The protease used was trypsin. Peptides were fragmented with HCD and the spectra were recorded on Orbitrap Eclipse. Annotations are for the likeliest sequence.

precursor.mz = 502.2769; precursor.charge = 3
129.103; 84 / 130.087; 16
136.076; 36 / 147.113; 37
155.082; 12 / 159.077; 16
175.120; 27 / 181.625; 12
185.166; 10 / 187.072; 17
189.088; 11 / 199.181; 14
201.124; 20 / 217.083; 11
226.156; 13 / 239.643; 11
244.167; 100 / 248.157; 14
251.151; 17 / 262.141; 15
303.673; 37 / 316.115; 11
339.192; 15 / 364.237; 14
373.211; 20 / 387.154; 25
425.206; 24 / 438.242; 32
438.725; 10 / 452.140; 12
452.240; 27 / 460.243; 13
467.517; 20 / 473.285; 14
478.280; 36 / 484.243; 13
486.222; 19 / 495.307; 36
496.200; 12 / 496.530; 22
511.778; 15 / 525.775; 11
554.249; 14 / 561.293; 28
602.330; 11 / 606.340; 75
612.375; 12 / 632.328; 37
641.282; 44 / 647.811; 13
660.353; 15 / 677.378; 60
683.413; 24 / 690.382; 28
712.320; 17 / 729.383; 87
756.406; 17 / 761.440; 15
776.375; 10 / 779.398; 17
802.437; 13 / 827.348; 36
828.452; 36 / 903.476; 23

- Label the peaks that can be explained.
  147.113 -> y1 | 244.167 -> y2 | 729.383 -> y7 | 828.452 -> y8 | 251.151 -> b2 | 364.237 -> b3 | 478.280 -> b4 | 239.643 -> b4^2 | 606.340 -> b5 | 303.673 -> b5^2 | 677.378 -> b6 | 339.192 -> b6^2 | 129.103 -> y1-18 | 130.087 -> y1-17 | 226.156 -> y2-18 | 660.353 -> b6-17 | 316.115 -> internal-GEE | 387.154 -> internal-GEEA

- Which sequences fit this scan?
  HLLNQAVGEEAVPK 0.99

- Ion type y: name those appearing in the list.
  y1, y2, y7 and y8.

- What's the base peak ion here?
  m/z 244.167 is labelled y2, which refers to the last 2 residues (PK), charge 1+.

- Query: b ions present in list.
  b2, b3, b4, b5 and b6.